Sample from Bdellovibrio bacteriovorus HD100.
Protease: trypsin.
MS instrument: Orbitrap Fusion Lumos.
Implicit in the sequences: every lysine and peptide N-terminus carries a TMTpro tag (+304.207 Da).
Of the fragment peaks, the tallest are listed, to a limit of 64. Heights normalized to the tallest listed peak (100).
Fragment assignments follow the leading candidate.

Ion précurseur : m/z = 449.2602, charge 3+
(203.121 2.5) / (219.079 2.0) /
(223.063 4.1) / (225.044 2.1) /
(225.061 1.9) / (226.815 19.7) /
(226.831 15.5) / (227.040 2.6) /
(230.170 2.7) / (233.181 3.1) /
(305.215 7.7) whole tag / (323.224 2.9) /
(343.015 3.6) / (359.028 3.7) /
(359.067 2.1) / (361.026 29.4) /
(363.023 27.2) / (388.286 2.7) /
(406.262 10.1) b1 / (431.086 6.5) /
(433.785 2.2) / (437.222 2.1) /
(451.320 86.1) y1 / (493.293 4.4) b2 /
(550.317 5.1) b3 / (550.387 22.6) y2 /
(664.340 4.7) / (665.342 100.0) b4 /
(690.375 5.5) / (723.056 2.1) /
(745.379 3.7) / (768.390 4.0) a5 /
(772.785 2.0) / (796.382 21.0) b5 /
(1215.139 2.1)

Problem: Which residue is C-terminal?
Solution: Lysine, i.e. K.

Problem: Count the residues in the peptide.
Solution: Residues: 7.

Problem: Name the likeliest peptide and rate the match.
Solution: {"TSGDMVK": 0.99}

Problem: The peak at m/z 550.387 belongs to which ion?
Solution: m/z 550.387 is assigned as y2, that is, the last 2 residues (VK), charge 1+.

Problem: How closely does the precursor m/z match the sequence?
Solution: By calculation the m/z is 449.2596, which means an error of +1.4 ppm.

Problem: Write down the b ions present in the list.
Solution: b1, b2, b3, b4 and b5.